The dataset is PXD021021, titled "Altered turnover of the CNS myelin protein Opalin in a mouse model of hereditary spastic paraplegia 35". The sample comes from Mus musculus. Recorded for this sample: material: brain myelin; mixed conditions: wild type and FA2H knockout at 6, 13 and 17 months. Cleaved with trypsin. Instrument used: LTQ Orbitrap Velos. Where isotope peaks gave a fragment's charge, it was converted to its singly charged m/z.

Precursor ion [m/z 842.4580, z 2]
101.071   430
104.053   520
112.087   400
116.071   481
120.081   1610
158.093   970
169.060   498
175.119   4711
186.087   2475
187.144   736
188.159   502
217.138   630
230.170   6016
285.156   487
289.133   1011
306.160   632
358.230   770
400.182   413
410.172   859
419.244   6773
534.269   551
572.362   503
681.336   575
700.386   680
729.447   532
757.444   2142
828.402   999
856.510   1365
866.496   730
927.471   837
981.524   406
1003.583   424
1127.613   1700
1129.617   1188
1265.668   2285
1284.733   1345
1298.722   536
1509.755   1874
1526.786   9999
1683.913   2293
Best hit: ANVDK(+229.16)VFFDLMR - very high, 99%
Mods: a TMT 6/10/11-plex tag on K5
Elemental formula: C74[13C]4H123N18[15N]O20S
Monoisotopic mass: 1682.9017 Da
Precursor error: -0.2 ppm
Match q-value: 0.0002
Annotated peaks:
* 175.119 = y1
* 306.160 = y2
* 419.244 = y3
* 534.269 = y4
* 681.336 = y5
* 828.402 = y6
* 927.471 = y7
* 1284.733 = y8
* 700.386 = y9^2
* 186.087 = b2
* 285.156 = b3
* 400.182 = b4
* 757.444 = b5
* 856.510 = b6
* 1003.583 = b7
* 1265.668 = b9
* 289.133 = y2-NH3
* 169.060 = b2-NH3
* 158.093 = a2
* 729.447 = a5
* 1683.913 = precursor
* 410.172 = internal FFD
* 572.362 = internal VDK(+229.16)
* 104.053 = Imm-M
* 112.087 = Imm-R-NH3
* 120.081 = Imm-F
* 230.170 = whole tag